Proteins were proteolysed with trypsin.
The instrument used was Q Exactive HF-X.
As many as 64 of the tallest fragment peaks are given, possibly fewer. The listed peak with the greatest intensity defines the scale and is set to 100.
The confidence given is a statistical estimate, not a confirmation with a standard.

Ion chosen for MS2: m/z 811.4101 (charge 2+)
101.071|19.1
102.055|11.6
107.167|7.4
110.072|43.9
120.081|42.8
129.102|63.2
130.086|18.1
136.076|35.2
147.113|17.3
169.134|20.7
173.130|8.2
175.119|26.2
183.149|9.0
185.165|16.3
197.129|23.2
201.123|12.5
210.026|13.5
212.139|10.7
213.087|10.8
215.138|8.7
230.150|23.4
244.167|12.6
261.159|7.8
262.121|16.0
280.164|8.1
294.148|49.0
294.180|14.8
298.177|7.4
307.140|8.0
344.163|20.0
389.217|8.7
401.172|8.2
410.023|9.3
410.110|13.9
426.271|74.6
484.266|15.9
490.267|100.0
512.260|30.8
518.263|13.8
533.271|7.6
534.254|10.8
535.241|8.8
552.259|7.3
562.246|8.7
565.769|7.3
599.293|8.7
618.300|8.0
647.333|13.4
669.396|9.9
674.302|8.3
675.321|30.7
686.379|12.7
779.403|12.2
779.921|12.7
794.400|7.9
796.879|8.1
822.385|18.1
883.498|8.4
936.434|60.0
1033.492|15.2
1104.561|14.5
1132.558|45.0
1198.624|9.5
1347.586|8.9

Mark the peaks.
{"y1": 147.113, "y2": 294.148, "y4": 490.267, "y6": 686.379, "b3": 262.121, "b5": 512.260, "b6": 675.321, "b7": 822.385, "b8": 936.434, "b9": 1033.492, "b10": 1132.558, "y1-H2O": 129.102, "y1-NH3": 130.086, "y2-CH4SO": 230.150, "y4-CH4SO": 426.271, "y8-CH4SO": 883.498, "a5": 484.266, "a6": 647.333, "a7": 794.400, "a10": 1104.561, "internal PV-CO": 169.134, "internal PV": 197.129, "internal PVP": 294.180, "internal PVM(+15.99)": 344.163, "immonium H": 110.072, "immonium F": 120.081, "immonium Y": 136.076}

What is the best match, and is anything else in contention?
FGGLHYFNPVPVM(+15.99)K
Certainty: 0.99

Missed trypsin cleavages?
Missed cleavages: none.